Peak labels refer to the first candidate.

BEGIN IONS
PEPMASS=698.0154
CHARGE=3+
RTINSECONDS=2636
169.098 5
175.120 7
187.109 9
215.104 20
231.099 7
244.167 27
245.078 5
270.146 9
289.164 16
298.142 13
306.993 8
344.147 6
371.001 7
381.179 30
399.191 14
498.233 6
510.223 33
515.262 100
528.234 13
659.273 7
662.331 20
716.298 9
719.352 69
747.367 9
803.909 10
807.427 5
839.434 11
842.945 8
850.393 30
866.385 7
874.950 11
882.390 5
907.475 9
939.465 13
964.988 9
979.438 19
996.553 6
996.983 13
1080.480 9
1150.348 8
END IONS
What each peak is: 175.120 (y1) | 187.109 (a2) | 215.104 (b2) | 231.099 (internal-TE) | 245.078 (internal-DE) | 289.164 (y2) | 344.147 (b3) | 498.233 (y4-17) | 515.262 (y4) | 662.331 (y5) | 719.352 (y6) | 747.367 (y12^2) | 803.909 (y13^2) | 807.427 (y14-64^2) | 839.434 (y14^2) | 842.945 (y15-64^2) | 866.385 (y7) | 874.950 (y15^2) | 907.475 (y16-64^2) | 939.465 (y16^2) | 964.988 (y17-64^2) | 996.553 (b9) | 996.983 (y17^2)
Candidate sequences: {"VDEAALRQLTEM(ox)GFPENR": 0.99}
Modifications: oxidation on M12 | Molecular formula: C88H142N26O31S | Theoretical neutral mass: 2091.0055 Da | Error: +9.0 ppm | From protein: Ubiquitin-associated domain-containing protein 1 (UBAC1, Q9BSL1) | Protein's organism: Homo sapiens | Observed mass: 2091.024 Da

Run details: Organism(s): Homo sapiens. Protein cleavage by trypsin. MS2 fragmentation method: HCD.